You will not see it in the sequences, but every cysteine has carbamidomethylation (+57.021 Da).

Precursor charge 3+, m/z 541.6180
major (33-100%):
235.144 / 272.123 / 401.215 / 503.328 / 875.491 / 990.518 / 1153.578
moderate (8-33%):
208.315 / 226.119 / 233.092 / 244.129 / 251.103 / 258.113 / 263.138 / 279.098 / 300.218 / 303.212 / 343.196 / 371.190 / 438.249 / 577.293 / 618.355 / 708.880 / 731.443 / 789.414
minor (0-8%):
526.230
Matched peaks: 303.212 y2 +KR | 503.328 y4 +SL | 618.355 y5 +D | 731.443 y6 +L | 875.491 y8 +GS | 438.249 y8(2+) | 990.518 y9 +D | 1153.578 y10 +Y | 577.293 y10(2+) | 272.123 b3 +GDV | 371.190 b4 +V | 244.129 a3 | 343.196 a4 | 235.144 int(VY-CO) | 251.103 int(YD-CO) | 263.138 int(VY) | 279.098 int(YD)
First choice: GDVVVYDGSLDSLKR
Estimated confidence: 99%
Could also be: nothing close
Modified residues: none | Precursor mass error: +0.6 ppm | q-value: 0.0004 | Protein: Translation initiation factor IF-2 (infB, B1XI09) | Position in protein: 918-932 | Neutral mass: 1621.832 Da | Order not fixed by the main ion series: G1-V3, G8-S9, S12-L13, K14-R15

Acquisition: Species in the dataset: Synechococcus sp. and Picosynechococcus sp. PCC 7002. Experimental condition: strain: PCC 7002; material: cells; medium: A+ medium, 37 °C, continuous light; treatment: biotin-phenol 2.5 mM 30 min then H2O2 10 mM 1 min (APEX2 labelling); extract: streptavidin enrichment of biotinylated proteins, on-bead trypsin digest. Protein digestion was performed with trypsin. The mass spectrometer used for acquisition was Q Exactive HF-X. Note that fragments of known charge are reported as if singly charged.